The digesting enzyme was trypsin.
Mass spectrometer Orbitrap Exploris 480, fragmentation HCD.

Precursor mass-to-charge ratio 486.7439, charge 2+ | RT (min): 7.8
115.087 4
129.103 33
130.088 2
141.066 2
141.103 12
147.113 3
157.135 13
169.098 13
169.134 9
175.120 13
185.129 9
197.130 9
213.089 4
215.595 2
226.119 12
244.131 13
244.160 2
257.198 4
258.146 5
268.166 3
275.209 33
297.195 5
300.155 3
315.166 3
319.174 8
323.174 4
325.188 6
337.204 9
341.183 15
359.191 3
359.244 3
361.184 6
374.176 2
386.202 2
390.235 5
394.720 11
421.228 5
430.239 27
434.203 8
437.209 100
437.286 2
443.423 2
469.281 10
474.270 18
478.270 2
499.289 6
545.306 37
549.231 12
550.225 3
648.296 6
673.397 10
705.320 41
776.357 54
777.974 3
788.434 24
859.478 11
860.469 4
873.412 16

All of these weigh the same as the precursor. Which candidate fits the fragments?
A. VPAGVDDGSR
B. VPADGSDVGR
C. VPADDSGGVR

A - VPAGVDDGSR.

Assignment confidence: firm, 99%
Labelled peaks: int. PA-CO (141.103), int. PA (169.098), a2 (169.134), y1 (175.120), b2 (197.130), int. PAG (226.119), b3 (268.166), a4 (297.195), y3 (319.174), b4 (325.188), y4 (434.203), y9^2 (437.209), y5 (549.231), y6 (648.296), y7 (705.320), y8 (776.357), y9 (873.412)
Probable co-eluting peptide: IADKALADR, 2+, precursor 486.78. Ions: b2 (185.129), b3 (300.155), y3 (361.184), y4 (474.270), b5 (499.289), y5 (545.306), y7 (788.434)